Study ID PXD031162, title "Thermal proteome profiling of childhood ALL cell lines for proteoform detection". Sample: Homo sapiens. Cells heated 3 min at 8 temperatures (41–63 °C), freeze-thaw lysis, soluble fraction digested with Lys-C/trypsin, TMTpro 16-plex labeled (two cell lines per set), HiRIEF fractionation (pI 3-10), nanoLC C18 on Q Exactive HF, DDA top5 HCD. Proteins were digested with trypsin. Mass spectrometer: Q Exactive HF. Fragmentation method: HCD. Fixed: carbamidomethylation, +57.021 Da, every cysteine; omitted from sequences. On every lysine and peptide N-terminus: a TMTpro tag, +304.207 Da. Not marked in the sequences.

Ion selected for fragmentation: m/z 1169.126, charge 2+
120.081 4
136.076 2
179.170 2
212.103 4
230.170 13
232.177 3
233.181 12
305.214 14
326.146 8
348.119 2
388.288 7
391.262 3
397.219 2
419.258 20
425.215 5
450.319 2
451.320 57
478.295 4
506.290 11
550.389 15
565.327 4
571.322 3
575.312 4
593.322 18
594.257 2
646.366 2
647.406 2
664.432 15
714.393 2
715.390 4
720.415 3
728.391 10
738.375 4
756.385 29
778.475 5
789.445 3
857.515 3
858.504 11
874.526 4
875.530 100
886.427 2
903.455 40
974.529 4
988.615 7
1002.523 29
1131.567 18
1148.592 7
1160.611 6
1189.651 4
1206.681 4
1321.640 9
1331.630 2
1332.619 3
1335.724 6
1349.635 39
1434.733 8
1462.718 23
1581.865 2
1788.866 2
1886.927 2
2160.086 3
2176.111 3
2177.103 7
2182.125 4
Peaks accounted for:
451.320 → y1 +K
550.389 → y2 +V
664.432 → y3 +N
778.475 → y4 +N
875.530 → y5 +P
988.615 → y6 +I
1206.681 → y7 +W(+31.99)
1335.724 → y8 +E
1581.865 → y10 +FV
419.258 → b1 +N
506.290 → b2 +S
593.322 → b3 +S
756.385 → b4 +Y
903.455 → b5 +F
1002.523 → b6 +V
1131.567 → b7 +E
1349.635 → b8 +W(+31.99)
1462.718 → b9 +I
1886.927 → b13
647.406 → y3-NH3
858.504 → y5-NH3
1189.651 → y7-NH3
575.312 → b3-H2O
738.375 → b4-H2O
886.427 → b5-NH3
1331.630 → b8-H2O
1332.619 → b8-NH3
391.262 → a1
478.295 → a2
565.327 → a3
728.391 → a4
974.529 → a6
1321.640 → a8
1434.733 → a9
1160.611 → precursor-NH3++
212.103 → int(PN)
326.146 → int(PNN)
348.119 → int(EW(+31.99))
425.215 → int(PNNV)
594.257 → int(FVEW(+31.99))
120.081 → immonium F
136.076 → immonium Y
305.214 → cleaved tag
Top hit: NSSYFVEW(+31.99)IPNNVK (prob. 0.90)
PTMs: dioxidation on W8
Elemental formula: C95[13C]14H163N21[15N]4O31
Theoretical neutral mass: 2336.2298 Da
Bonds covered: 13 of 13
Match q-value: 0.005
Neutral mass: 2336.237 Da
Order not fixed by the main ion series: none